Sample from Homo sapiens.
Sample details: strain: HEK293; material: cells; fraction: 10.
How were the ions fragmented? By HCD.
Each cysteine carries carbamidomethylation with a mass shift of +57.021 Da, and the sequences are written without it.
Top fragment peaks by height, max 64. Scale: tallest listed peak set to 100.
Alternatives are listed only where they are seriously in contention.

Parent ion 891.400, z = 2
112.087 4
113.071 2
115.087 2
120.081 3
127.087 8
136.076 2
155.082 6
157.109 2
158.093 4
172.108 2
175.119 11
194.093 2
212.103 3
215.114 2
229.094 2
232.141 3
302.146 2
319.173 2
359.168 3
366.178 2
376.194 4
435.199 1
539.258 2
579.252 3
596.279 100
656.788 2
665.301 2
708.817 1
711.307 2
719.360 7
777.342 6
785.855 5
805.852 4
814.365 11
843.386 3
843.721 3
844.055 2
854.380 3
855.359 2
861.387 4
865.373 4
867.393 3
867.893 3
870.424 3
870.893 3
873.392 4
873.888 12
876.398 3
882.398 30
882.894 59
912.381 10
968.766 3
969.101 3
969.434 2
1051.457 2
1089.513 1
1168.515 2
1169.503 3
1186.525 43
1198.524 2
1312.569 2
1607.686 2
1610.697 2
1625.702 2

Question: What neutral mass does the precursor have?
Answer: Multiplying (m/z − 1.00728) by 2 gives a neutral mass of 1780.785 Da.

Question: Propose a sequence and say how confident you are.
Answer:
1. GPGPGSNFRGGSDGYGSGR, probability 99%

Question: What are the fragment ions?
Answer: 112.087 [immonium R-17] | 120.081 [immonium F] | 127.087 [a2] | 136.076 [immonium Y] | 155.082 [b2] | 157.109 [y1-18] | 158.093 [y1-17] | 175.119 [y1] | 194.093 [b3-18] | 212.103 [b3] | 215.114 [y2-17] | 232.141 [y2] | 302.146 [y3-17] | 319.173 [y3] | 359.168 [y4-17] | 366.178 [b5] | 376.194 [y4] | 435.199 [b6-18] | 539.258 [y5] | 579.252 [y6-17] | 596.279 [y6] | 656.788 [y13-17^2] | 665.301 [y13^2] | 708.817 [y14^2] | 711.307 [y7] | 777.342 [y16-17^2] | 785.855 [y16^2] | 805.852 [y17-17^2] | 814.365 [y17^2] | 854.380 [y18-17^2] | 855.359 [y9] | 870.424 [b9] | 882.398 [precursor-18^2] | 882.894 [precursor-17^2] | 912.381 [y10] | 1051.457 [y11-17] | 1168.515 [b13-18] | 1169.503 [b13-17] | 1186.525 [b13] | 1198.524 [y12-17] | 1312.569 [y13-17] | 1607.686 [b18] | 1610.697 [y17-17]

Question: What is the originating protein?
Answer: Heterogeneous nuclear ribonucleoproteins A2/B1 (HNRNPA2B1, P22626), residues 220 to 238.

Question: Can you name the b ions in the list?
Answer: b2, b3, b5, b9, b13 and b18.

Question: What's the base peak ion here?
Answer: The annotation at m/z 596.279 is y6, which stands for the last 6 residues (GYGSGR), charge 1+.